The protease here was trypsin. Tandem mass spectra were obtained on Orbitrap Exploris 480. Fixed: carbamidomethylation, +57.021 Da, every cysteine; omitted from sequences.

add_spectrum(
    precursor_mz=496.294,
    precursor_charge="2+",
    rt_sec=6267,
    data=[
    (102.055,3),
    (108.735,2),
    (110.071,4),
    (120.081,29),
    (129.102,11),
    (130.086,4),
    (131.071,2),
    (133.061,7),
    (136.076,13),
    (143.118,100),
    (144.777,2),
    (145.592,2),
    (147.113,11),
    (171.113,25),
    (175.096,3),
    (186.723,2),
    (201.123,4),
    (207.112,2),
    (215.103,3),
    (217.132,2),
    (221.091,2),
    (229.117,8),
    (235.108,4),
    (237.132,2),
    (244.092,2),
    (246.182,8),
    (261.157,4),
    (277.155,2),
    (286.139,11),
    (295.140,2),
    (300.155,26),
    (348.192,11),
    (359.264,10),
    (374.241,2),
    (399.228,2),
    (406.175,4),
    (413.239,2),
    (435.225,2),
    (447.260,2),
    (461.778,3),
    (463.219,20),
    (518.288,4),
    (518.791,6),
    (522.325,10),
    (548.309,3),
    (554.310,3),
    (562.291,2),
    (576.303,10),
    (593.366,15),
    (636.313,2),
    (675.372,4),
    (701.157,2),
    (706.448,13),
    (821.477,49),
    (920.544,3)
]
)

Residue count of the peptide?
9 residues long.

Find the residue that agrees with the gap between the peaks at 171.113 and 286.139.
Spacing 115.026 -> asparagine (N) with deamidation, residue mass 115.027.

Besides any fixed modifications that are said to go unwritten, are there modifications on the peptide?
Yes, the peptide has deamidation on N3.

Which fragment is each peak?
147.113 [y1 +K]; 246.182 [y2 +V]; 359.264 [y3 +L]; 522.325 [y4 +Y]; 593.366 [y5 +A]; 706.448 [y6 +L]; 821.477 [y7 +N(+0.98)]; 920.544 [y8 +V]; 171.113 [b2 +AV]; 286.139 [b3 +N(+0.98)]; 399.228 [b4 +L]; 129.102 [y1-H2O]; 130.086 [y1-NH3]; 143.118 [a2]; 201.123 [int. N(+0.98)L-CO]; 207.112 [int. AY-CO]; 215.103 [int. VN(+0.98)]; 229.117 [int. N(+0.98)L]; 235.108 [int. AY]; 277.155 [int. YL]; 300.155 [int. N(+0.98)LA]; 348.192 [int. LAY]; 447.260 [int. AYLV]; 463.219 [int. N(+0.98)LAY]; 136.076 [imm(Y)]

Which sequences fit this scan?
AVN(+0.98)LAYLVK
Match confidence: very strong
Alternatives: none in contention